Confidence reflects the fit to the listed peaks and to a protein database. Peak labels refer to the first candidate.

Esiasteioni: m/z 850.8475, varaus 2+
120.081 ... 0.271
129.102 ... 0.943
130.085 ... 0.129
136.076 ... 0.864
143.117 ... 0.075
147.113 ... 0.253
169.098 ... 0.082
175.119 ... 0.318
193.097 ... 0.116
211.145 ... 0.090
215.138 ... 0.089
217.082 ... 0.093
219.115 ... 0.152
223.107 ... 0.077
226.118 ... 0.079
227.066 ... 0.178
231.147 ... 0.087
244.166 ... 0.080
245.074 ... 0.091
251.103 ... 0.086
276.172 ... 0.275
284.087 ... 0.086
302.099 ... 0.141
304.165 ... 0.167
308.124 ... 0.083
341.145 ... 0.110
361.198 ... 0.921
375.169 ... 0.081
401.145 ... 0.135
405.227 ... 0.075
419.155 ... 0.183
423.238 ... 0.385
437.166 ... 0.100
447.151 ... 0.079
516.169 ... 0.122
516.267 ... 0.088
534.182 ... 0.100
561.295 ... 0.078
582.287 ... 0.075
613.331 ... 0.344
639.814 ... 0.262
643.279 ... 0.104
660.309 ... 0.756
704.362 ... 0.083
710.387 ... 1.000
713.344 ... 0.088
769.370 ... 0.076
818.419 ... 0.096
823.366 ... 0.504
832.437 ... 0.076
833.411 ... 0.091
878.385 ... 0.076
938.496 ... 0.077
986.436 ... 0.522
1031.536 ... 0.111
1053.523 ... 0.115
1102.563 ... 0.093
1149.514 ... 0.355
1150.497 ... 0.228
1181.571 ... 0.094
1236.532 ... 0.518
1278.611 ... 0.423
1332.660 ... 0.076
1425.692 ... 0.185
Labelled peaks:
y1: 175.119
y2: 361.198
y5: 660.309
y6: 823.366
y7: 986.436
y9: 1236.532
b2: 245.074
b3: 302.099
y5-NH3: 643.279
b2-H2O: 227.066
b3-H2O: 284.087
b4-H2O: 447.151
b5-H2O: 534.182
a2: 217.082
internal YS-CO: 223.107
internal YS: 251.103
internal GYS: 308.124
imm(Y): 136.076
Plausible peptides: {"EDGYSYYYPSDWR": "99%"}
Formula: C79H97N17O26
Theoretical neutral mass: 1699.6791 Da
Precursor mass error: +0.8 ppm
Explained intensity: 40%
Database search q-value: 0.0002
Precursor neutral mass: 1699.680 Da

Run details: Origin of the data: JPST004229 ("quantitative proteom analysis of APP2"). The sample comes from Arabidopsis thaliana. Protease: trypsin. The spectra come from Orbitrap Exploris 480, and fragmentation was by HCD.